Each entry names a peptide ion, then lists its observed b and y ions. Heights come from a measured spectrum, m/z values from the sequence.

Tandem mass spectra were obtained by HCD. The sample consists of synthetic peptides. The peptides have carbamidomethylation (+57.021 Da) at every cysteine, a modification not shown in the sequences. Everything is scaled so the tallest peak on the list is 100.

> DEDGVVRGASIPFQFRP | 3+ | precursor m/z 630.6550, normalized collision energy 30
116.071 2 y1
245.077 22 b2
272.172 2 y2
347.687 1 y5++
360.104 5 b3
396.214 71 y6++
417.125 4 b4
419.240 7 y3
450.215 1 b9++
452.756 2 y7++
493.731 3 b10++
516.194 2 b5
547.299 21 y4
638.352 3 y11++
687.886 15 y12++
694.367 25 y5
737.420 4 y13++
765.931 28 y14++
771.363 1 b7
791.420 100 y6
823.444 61 y15++
887.947 2 b16++
899.422 4 b9
904.504 1 y7
986.454 29 b10
991.536 3 y8
1099.538 27 b11
1119.595 1 y10

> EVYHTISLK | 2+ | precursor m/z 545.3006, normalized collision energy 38
147.113 100 y1
229.118 33 b2
260.197 31 y2
347.229 59 y3
349.713 45 y6++
392.182 2 b3
431.245 19 y7++
460.313 35 y4
480.779 3 y8++
529.241 19 b4
561.361 78 y5
630.288 23 b5
698.420 48 y6
743.372 4 b6
830.404 7 b7
861.483 30 y7
943.488 1 b8
960.551 1 y8

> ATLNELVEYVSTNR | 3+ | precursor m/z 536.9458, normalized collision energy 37
173.092 4 b2
175.119 17 y1
289.162 3 y2
390.210 13 y3
477.242 100 y4
529.262 10 b5
576.310 37 y5
642.346 7 b6
739.373 25 y6
868.416 17 y7
967.484 5 y8

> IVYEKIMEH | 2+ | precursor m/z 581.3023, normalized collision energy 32
156.077 100 y1
213.160 20 b2
285.119 8 y2
329.173 2 y5++
376.223 2 b3
416.160 16 y3
475.226 26 y7++
505.266 2 b4
524.760 14 y8++
529.244 13 y4
633.361 5 b5
657.339 18 y5
746.445 2 b6
786.381 19 y6
877.485 1 b7
949.445 44 y7
1006.528 2 b8
1048.513 8 y8

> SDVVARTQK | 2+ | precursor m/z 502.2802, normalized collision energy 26
147.113 22 y1
203.066 28 b2
302.135 68 b3
351.716 20 y6++
376.219 5 y3
401.203 7 b4
401.251 100 y7++
458.764 23 y8++
532.320 14 y4
603.357 84 y5
628.341 4 b6
702.426 93 y6
729.389 5 b7
801.494 24 y7
857.448 29 b8

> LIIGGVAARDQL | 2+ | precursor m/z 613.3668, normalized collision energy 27
132.102 1 y1
227.175 100 b2
260.160 1 y2
337.185 1 y6++
340.259 10 b3
375.187 1 y3
386.719 1 y7++
397.281 5 b4
415.230 1 y8++
443.741 1 y9++
454.302 3 b5
483.790 1 b10++
500.283 33 y10++
531.289 7 y4
547.819 2 b11++
553.371 5 b6
556.825 3 y11++
602.326 19 y5
624.408 2 b7
673.363 48 y6
695.445 1 b8
772.431 9 y7
829.453 27 y8
851.546 2 b9
886.474 94 y9
966.573 1 b10
999.558 88 y10
1094.632 1 b11
1112.642 2 y11

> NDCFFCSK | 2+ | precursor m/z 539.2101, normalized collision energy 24
147.113 13 y1
230.077 58 b2
234.145 23 y2
390.108 30 b3
394.175 39 y3
424.675 25 y6++
482.189 13 y7++
537.176 6 b4
541.244 69 y4
684.245 4 b5
688.312 89 y5
848.343 100 y6
963.370 24 y7

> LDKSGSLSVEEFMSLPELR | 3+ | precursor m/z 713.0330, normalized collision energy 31
175.119 25 y1
229.118 20 b2
257.653 10 y4++
288.203 21 y2
508.767 8 b10++
514.298 100 y4
573.288 7 b11++
588.299 10 b6
627.382 20 y5
701.383 12 b7
714.414 91 y6
788.415 15 b8
845.455 54 y7
887.483 19 b9
925.448 9 b17++
954.990 16 y17++
992.523 27 y8
1016.526 10 b10
1121.566 10 y9
1145.568 20 b11
1250.609 9 y10

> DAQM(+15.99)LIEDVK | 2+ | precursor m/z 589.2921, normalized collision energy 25
147.113 42 y1
187.071 35 b2
246.181 52 y2
315.130 34 b3
361.208 38 y3
432.231 4 y7++
462.165 50 b4
490.251 90 y4
496.260 100 y8++
531.779 13 y9++
575.249 43 b5
603.335 83 y5
688.333 26 b6
716.419 77 y6
817.376 9 b7
863.454 100 y7
932.403 11 b8
991.513 22 y8
1031.471 14 b9